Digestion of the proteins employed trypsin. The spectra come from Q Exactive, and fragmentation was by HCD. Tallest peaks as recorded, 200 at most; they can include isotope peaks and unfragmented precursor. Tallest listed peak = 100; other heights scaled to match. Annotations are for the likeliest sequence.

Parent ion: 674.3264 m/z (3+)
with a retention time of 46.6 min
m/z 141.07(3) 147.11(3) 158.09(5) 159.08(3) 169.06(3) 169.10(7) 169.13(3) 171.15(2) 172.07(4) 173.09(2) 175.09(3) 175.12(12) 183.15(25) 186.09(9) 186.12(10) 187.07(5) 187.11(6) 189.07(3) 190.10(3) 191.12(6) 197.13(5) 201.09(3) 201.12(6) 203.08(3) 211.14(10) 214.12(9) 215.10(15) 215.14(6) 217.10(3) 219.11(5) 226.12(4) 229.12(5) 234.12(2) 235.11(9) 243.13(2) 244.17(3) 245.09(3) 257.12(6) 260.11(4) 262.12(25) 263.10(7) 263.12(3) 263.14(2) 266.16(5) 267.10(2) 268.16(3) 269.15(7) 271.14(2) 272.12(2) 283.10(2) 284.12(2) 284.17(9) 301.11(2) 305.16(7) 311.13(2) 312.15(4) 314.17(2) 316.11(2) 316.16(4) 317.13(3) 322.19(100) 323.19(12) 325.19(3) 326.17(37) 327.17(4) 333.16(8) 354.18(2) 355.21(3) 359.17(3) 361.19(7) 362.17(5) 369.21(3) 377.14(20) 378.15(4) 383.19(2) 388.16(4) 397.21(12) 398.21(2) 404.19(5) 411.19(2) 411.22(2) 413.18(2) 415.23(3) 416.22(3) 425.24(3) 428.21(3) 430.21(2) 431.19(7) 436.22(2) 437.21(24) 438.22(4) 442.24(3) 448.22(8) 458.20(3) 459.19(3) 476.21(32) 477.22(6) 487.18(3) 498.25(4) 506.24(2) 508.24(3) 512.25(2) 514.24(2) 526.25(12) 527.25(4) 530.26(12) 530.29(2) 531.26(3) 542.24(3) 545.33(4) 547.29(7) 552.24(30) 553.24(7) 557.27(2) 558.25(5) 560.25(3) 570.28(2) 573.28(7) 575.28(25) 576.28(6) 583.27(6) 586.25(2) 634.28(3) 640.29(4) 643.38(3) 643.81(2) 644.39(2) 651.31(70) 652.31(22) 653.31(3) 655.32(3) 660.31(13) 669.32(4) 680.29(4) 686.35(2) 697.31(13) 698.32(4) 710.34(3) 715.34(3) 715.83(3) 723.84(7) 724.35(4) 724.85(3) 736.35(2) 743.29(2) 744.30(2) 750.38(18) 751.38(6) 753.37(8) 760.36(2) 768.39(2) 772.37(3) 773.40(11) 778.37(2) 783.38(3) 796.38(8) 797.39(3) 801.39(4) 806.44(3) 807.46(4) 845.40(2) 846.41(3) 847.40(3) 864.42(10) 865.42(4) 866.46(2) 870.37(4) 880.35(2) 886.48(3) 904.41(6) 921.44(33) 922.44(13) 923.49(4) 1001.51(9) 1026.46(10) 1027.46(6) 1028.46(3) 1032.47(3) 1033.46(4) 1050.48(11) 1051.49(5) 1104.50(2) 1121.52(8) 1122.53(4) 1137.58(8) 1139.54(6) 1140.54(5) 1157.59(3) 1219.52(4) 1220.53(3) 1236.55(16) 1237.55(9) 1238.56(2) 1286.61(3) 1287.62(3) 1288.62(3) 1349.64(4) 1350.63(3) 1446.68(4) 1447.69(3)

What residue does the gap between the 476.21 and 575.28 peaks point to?
It works out to 99.07, which fits valine (V) (residue mass 99.07).

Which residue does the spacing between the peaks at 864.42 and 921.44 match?
It works out to 57.02, which fits glycine (G) (residue mass 57.02).

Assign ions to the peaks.
158.09 -> y(1)-NH3, 159.08 -> int DA-CO, 169.13 -> int VP-CO, 172.07 -> int GN, 173.09 -> int AE-CO, 175.12 -> y(1), 183.15 -> int PL-CO, 186.12 -> int NV-CO, 187.07 -> int DA, 187.11 -> a(2), 197.13 -> int VP, 201.09 -> int AE, 201.12 -> int LD-CO, 211.14 -> int PL, 214.12 -> int NV, 215.10 -> b(2), 219.11 -> y(3)^2, 229.12 -> int LD, 234.12 -> int FN-CO, 235.11 -> int DF-CO, 262.12 -> int FN, 263.10 -> int DF, 263.12 -> int FN M+1, 271.14 -> int GNV, 283.10 -> int EGN-H2O, 301.11 -> int EGN, 305.16 -> y(2)-NH3, 314.17 -> int VVD, 316.11 -> int DAE, 322.19 -> y(2), 323.19 -> y(2) M+1, 326.17 -> int PLD, 327.17 -> int PLD M+1, 361.19 -> int FNV, 362.17 -> b(3), 377.14 -> int DFN, 378.15 -> int DFN M+1, 397.21 -> int PLDA, 398.21 -> int PLDA M+1, 425.24 -> int VPLD, 428.21 -> int NVVD, 437.21 -> y(3), 438.22 -> y(3) M+1, 448.22 -> a(4), 458.20 -> b(4)-H2O, 459.19 -> b(4)-NH3, 476.21 -> b(4), 477.22 -> b(4) M+1, 526.25 -> int PLDAE, 527.25 -> int PLDAE M+1, 547.29 -> a(5), 552.24 -> y(4), 553.24 -> y(4) M+1, 557.27 -> b(5)-H2O, 558.25 -> b(5)-NH3, 575.28 -> b(5), 576.28 -> b(5) M+1, 583.27 -> int PLDAEG, 634.28 -> y(5)-NH3, 651.31 -> y(5), 652.31 -> y(5) M+1, 653.31 -> y(5) M+2, 715.34 -> y(13)-NH3^2, 715.83 -> y(13)-NH3^2 M+1, 723.84 -> y(13)^2, 724.35 -> y(13)^2 M+1, 724.85 -> y(13)^2 M+2, 750.38 -> y(6), 751.38 -> y(6) M+1, 768.39 -> b(7)-NH3, 846.41 -> y(7)-H2O, 847.40 -> y(7)-NH3, 864.42 -> y(7), 865.42 -> y(7) M+1, 904.41 -> y(8)-NH3, 921.44 -> y(8), 922.44 -> y(8) M+1, 1032.47 -> y(9)-H2O, 1033.46 -> y(9)-NH3, 1050.48 -> y(9), 1051.49 -> y(9) M+1, 1104.50 -> y(10)-NH3, 1121.52 -> y(10), 1122.53 -> y(10) M+1, 1139.54 -> b(11)-H2O, 1140.54 -> b(11)-H2O M+1, 1219.52 -> y(11)-NH3, 1220.53 -> y(11)-NH3 M+1, 1236.55 -> y(11), 1237.55 -> y(11) M+1, 1238.56 -> y(11) M+2, 1349.64 -> y(12), 1350.63 -> y(12) M+1, 1446.68 -> y(13), 1447.69 -> y(13) M+1

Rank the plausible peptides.
* VDFNVPLDAEGNVVDDFR (confidence 0.99)
Probable co-eluting peptide: MANAATIAGMAFANAFLGVC(+57.02)HSMAHK (4+, m/z 673.82): 147.11 -> y(1), 203.08 -> b(2), 284.17 -> y(2), 317.13 -> b(3), 355.21 -> y(3), 388.16 -> b(4), 560.25 -> b(6), 573.28 -> y(5), 710.34 -> y(6), 801.39 -> b(9), 870.37 -> y(7), 1026.46 -> y(9), 1286.61 -> y(11)